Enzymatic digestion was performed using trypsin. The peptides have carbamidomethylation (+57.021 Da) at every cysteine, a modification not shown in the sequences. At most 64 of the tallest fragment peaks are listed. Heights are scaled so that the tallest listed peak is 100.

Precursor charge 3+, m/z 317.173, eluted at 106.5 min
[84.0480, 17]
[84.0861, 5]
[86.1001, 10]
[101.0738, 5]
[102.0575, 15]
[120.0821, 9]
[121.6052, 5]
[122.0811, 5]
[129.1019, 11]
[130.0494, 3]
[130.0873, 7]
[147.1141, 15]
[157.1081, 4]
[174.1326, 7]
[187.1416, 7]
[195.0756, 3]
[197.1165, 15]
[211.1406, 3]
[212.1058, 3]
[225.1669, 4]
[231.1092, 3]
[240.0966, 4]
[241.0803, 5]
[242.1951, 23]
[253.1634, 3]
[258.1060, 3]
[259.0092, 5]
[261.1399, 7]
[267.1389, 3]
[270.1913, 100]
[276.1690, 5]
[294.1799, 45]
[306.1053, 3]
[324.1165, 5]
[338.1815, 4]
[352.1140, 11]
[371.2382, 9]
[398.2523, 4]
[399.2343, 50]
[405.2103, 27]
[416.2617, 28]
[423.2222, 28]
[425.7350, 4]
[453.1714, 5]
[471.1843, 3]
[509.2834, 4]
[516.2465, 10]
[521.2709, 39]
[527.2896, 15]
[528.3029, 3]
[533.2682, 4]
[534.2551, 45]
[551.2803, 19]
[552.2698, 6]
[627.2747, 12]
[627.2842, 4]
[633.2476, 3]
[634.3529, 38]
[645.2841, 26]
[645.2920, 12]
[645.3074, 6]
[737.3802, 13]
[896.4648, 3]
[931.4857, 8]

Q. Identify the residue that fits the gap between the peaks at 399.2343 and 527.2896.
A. That is a gap of 128.0553, so it matches glutamine (Q) (residue mass 128.0586).

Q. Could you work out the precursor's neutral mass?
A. That works out to 948.497 Da: (m/z − 1.00728) × 3.

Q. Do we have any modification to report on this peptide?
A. No reportable modification.

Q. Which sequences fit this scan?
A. RLEQEFK
P(correct): 99%

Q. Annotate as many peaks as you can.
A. 147.1141 -> y1, 294.1799 -> y2, 423.2222 -> y3, 551.2803 -> y4, 270.1913 -> b2, 399.2343 -> b3, 527.2896 -> b4, 129.1019 -> y1-18, 130.0873 -> y1-17, 276.1690 -> y2-18, 405.2103 -> y3-18, 533.2682 -> y4-18, 534.2551 -> y4-17, 267.1389 -> y4-18^2, 253.1634 -> b2-17, 509.2834 -> b4-18, 242.1951 -> a2, 371.2382 -> a3, 240.0966 -> int EQ-18, 258.1060 -> int EQ, 120.0821 -> Imm-F

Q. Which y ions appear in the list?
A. y1, y2, y3 and y4.